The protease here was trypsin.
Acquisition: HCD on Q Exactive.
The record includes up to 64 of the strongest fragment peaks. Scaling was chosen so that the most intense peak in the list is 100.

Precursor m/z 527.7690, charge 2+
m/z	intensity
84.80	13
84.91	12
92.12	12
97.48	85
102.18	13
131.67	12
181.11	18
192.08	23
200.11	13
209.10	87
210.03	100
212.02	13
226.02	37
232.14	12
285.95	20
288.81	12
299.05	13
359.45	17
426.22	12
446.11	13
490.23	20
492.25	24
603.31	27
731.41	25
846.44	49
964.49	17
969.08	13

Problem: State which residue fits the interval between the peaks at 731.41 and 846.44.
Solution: The observed gap, 115.03, agrees with the residue mass of aspartate (D), 115.03.

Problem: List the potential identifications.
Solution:
* AHDKLEEGR, probability 0.99

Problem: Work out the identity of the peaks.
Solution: a2 = 181.11 | b2 = 209.10 | y2 = 232.14 | y4 = 490.23 | y8^2+ = 492.25 | y5 = 603.31 | y6 = 731.41 | y7 = 846.44

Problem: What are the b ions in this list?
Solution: b2.

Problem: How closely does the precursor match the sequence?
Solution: Error in ppm: +3.0 (calculated m/z 527.7674).

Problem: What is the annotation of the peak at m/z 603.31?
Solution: m/z 603.31 represents y5, namely the last 5 residues (LEEGR), charge 1+.

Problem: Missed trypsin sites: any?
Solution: Missed after K4; count 1.